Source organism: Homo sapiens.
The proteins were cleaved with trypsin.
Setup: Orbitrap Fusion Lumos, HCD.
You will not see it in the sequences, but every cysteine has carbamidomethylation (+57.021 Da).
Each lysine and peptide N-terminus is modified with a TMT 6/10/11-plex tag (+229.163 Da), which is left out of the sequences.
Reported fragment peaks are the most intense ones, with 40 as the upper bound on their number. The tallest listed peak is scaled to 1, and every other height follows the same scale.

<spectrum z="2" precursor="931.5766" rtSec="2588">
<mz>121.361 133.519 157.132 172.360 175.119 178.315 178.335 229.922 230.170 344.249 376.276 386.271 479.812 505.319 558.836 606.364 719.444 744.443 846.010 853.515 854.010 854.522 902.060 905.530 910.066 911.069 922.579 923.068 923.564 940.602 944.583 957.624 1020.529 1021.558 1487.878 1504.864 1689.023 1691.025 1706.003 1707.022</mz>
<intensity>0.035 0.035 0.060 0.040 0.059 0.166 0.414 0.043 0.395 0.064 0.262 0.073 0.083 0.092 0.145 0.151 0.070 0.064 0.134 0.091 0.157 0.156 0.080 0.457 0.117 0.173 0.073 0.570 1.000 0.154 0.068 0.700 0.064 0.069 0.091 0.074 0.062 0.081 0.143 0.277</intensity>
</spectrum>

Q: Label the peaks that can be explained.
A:
376.276,y1 +K
505.319,y2 +E
606.364,y3 +T
719.444,y4 +L
905.530,y5 +W
386.271,b1 +R
957.624,b4 +KVD
940.602,b4-NH3
922.579,prec-H2O++
923.068,prec-NH3++
230.170,cleaved tag
923.564,prec-NH3++ M+1

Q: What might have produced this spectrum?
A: RKVDWLTEK 0.99